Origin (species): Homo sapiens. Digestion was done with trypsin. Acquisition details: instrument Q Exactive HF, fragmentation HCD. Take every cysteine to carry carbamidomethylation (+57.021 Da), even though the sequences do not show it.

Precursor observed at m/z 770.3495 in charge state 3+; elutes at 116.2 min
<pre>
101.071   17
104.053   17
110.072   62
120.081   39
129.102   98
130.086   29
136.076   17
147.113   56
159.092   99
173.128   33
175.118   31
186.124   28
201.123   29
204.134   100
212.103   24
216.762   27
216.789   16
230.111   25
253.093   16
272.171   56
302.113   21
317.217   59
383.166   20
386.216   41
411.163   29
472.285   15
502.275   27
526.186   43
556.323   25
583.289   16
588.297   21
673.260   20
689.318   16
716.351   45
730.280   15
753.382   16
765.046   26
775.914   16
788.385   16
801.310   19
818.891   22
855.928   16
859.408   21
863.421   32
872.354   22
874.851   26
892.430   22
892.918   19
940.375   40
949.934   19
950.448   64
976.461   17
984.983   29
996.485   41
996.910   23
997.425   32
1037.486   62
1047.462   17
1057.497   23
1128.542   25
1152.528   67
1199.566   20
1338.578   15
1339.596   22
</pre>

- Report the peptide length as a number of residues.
  It contains 22 residues.

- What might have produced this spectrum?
  SGEHDFGAAFDGDGDRNMILGK (confidence 99%)

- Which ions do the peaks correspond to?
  [(104.053, "immonium M"), (110.072, "immonium H"), (120.081, "immonium F"), (129.102, "y1-H2O"), (130.086, "y1-NH3"), (147.113, "y1"), (186.124, "y2-H2O"), (204.134, "y2"), (317.217, "y3"), (383.166, "a4"), (411.163, "b4"), (502.275, "y9²⁺"), (526.186, "b5"), (588.297, "y11²⁺"), (673.260, "b6"), (730.280, "b7"), (801.310, "b8"), (818.891, "y16²⁺"), (872.354, "b9"), (874.851, "b17²⁺"), (892.430, "y17²⁺"), (940.375, "b18²⁺"), (949.934, "y18²⁺"), (996.910, "b19²⁺")]
Probable co-eluting peptide: VTWDSSFCAVNPR (2+, m/z 769.86): y1 175.118, b2 201.123, y2 272.171, y3 386.216, y5 556.323, y6 716.351, y7 863.421, y8 950.448, y9 1037.486